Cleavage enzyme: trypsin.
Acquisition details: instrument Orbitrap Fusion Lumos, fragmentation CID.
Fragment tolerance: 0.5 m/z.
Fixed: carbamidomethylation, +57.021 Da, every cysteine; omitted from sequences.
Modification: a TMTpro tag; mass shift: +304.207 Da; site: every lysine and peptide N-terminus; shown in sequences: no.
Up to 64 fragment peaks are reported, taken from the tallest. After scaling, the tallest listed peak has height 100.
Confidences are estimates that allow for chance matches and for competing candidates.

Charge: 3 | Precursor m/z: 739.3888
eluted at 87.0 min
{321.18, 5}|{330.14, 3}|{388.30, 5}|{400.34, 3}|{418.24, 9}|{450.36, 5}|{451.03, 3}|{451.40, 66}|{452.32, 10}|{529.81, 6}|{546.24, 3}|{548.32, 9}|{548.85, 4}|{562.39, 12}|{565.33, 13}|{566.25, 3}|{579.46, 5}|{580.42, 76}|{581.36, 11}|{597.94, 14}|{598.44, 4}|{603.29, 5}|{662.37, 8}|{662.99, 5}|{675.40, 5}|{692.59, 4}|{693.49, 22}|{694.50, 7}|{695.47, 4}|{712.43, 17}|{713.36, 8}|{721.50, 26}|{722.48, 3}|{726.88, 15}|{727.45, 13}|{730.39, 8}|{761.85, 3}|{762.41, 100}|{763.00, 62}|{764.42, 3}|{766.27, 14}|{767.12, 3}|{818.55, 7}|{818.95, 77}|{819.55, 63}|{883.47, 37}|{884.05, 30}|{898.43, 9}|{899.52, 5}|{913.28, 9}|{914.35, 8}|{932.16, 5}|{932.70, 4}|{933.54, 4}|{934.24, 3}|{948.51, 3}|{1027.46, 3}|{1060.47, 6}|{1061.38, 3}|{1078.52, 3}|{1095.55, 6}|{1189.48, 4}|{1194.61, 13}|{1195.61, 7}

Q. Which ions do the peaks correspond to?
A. 762.41 b11++ | 818.95 b12++ | 580.42 y2 | 451.40 y1 | 883.47 b13++ | 693.49 y3 | 726.88 b10++ | 597.94 b8++ | 1194.61 b8 | 562.39 y2-H2O | 581.36 y2 M+1 | 452.32 y1 M+1 | 548.32 b7++ | 662.37 b9++ | 694.50 y3 M+1 | 1195.61 b8 M+1 | 1095.55 b7 | 675.40 y3-H2O | 764.42 y4 | 948.51 b6

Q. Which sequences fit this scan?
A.
* EAEGEQFVEEALEK, almost certain

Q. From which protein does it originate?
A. Interferon-induced protein with tetratricopeptide repeats 3 (IFIT3, O14879), residues 223 to 236.